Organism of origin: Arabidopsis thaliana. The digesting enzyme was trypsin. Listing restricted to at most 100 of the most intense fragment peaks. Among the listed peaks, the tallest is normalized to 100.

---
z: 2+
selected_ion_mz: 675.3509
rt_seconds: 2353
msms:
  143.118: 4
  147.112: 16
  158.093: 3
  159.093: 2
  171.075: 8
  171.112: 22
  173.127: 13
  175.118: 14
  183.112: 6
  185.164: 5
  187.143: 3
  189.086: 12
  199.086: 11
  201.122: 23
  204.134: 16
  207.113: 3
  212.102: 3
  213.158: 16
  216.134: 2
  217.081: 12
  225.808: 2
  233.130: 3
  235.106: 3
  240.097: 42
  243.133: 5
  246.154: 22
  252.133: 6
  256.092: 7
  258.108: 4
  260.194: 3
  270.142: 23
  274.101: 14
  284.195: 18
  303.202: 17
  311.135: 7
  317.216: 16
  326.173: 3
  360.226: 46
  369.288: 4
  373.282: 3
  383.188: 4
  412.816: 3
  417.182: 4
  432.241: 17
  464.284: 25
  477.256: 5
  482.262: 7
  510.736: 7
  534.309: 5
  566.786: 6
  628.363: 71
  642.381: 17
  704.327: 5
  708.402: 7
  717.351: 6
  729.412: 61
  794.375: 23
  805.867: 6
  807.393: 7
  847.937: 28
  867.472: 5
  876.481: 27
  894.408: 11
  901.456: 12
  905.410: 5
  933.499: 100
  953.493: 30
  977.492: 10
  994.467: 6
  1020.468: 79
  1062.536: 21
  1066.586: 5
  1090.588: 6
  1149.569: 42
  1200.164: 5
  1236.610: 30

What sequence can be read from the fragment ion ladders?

The precursor sits at m/z 675.3509 with charge 2+, so the neutral mass is 1348.687 Da.

y ions, from the C-terminus, starting at water plus a proton (19.018):
y1 147.112: +128.094 = K
y(n) 303.202: +156.090 = possibly R, or G + V (order not shown)
y(n) 432.241: +129.039 = E
y(n) 628.363: +196.122 = possibly P + V (order not shown)
y(n) 729.412: +101.049 = T
y(n) 876.481: +147.069 = F
y(n) 933.499: +57.018 = G
y(n) 1062.536: +129.037 = E
y(n) 1149.569: +87.033 = S
y(n) 1236.610: +87.041 = S
From the end of the y ladder to the whole peptide (MH+): 113.08 = L/I

Putting the steps together: LSSEGFT[gap 196.122]E[gap 156.090]K. This is not a full sequence. Read L as L or I.

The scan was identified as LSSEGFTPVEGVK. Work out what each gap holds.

196.122 = PV (calculated 196.121)
156.090 = GV (calculated 156.090)
Peptide mass: 1348.687 Da (calculated).

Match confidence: 0.99
Peak assignments: 147.112 y1, 173.127 a2, 183.112 b2-H2O, 189.086 internal-SE-CO, 201.122 b2, 217.081 internal-SE, 256.092 internal-SEG-H2O, 270.142 b3-H2O, 274.101 internal-SEG, 303.202 y3, 383.188 internal-PVEG, 432.241 y4, 482.262 internal-PVEGV, 566.786 y11-NH3++, 628.363 y6, 704.327 b7-H2O, 729.412 y7, 876.481 y8, 933.499 y9, 1062.536 y10, 1149.569 y11, 1236.610 y12